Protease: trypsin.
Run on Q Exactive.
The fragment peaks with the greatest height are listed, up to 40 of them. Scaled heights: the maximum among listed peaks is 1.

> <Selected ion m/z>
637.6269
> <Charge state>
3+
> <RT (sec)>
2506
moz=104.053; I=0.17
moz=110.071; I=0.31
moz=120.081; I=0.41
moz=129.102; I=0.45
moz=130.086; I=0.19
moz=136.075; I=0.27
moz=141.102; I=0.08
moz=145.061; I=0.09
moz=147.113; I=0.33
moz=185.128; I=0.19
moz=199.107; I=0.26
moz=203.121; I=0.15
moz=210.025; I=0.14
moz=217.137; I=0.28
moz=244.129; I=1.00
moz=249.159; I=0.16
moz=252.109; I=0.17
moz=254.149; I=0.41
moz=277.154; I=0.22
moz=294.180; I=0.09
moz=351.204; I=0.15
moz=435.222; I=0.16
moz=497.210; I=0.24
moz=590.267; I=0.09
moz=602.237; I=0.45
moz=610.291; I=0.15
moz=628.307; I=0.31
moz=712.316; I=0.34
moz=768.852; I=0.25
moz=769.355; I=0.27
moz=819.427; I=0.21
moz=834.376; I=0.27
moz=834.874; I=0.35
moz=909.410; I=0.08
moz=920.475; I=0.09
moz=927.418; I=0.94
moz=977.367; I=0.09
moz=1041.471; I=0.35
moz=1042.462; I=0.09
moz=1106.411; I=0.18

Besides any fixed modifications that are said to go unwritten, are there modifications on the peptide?
No, none to report.

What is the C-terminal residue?
Lysine, K.

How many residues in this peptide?
A total of 18 residues.

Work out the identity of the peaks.
y1 +K	147.113
y2 +F	294.180
y3 +G	351.204
y5 +YN	628.307
y8 +PSD	927.418
y9 +N	1041.471
y13++	712.316
y14++ +L	768.852
y15++ +M	834.376
b2 +SG	145.061
b3 +V	244.129
y1-H2O	129.102
y1-NH3	130.086
y2-NH3	277.154
y8-H2O	909.410
internal HN	252.109
immonium M	104.053
immonium H	110.071
immonium F	120.081
immonium Y	136.075
y14++ isotope	769.355
y15++ isotope	834.874

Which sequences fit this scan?
1) SGVMLTGSHNPSDYNGFK (near certain)

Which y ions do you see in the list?
y1, y2, y3, y5, y8, y9, y13, y14 and y15.